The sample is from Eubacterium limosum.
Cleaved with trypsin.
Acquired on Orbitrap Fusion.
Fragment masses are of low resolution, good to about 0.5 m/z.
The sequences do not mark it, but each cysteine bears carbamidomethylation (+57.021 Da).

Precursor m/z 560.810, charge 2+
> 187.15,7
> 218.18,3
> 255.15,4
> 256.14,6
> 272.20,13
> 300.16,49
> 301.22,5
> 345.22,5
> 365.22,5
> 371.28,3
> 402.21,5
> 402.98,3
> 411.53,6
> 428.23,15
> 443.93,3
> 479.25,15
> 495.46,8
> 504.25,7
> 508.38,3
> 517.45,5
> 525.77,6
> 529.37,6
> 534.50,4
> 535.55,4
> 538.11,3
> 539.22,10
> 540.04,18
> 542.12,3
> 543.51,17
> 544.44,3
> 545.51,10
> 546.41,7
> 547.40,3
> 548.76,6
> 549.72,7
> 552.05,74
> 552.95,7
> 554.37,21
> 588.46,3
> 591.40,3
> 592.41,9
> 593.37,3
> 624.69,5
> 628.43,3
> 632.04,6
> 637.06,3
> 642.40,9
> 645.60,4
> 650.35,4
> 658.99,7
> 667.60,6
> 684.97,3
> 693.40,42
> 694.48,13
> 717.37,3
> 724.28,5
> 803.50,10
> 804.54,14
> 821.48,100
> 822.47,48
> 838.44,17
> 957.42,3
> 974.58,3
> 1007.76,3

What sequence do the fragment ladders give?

The neutral mass is 1119.605 Da for the 2+ precursor at m/z 560.810.

y series, C-terminal end first, starting from the mass of water plus a proton (19.018):
y2 218.18: +199.16 = tentatively A + K/Q, order unknown
y3 365.22: +147.04 = F
y4 479.25: +114.03 = N
y5 592.41: +113.16 = L/I
y6 693.40: +100.99 = T
y7 821.48: +128.08 = K/Q
What remains between the final y ion and the whole peptide (MH+)? 299.13 = tentatively L/I + W, order unknown

Series: b; read from: N-terminus; start: a proton (1.007):
b2 300.16: +299.15 = tentatively L/I + W, order unknown
b3 428.23: +128.07 = K/Q
b4 529.37: +101.14 = T
b5 642.40: +113.03 = L/I
b? 974.58: +332.18 = a gap of unknown composition
How far from the last b ion to MH+ minus water? 128.02 = K/Q

Between the cleavages of b 974.58 and y 218.18, by the precursor mass: 71.14 = A

Putting the steps together: [gap 299.15](K/Q)TLNFA(K/Q). This is not a full sequence. Mass does not tell L from I, so L stands for either.

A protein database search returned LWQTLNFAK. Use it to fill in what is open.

LW accounts for the 299.15 gap (calc. 299.163).
The peptide's calculated mass is 1119.608 Da.

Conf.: 0.99
Peaks accounted for:
218.18  y2
272.20  a2
300.16  b2
365.22  y3
428.23  b3
479.25  y4
504.25  y8^2
529.37  b4
552.05  p-H2O^2
592.41  y5
593.37  y5 iso1
642.40  b5
693.40  y6
694.48  y6 iso1
803.50  y7-H2O
821.48  y7
822.47  y7 iso1
957.42  b8-NH3
974.58  b8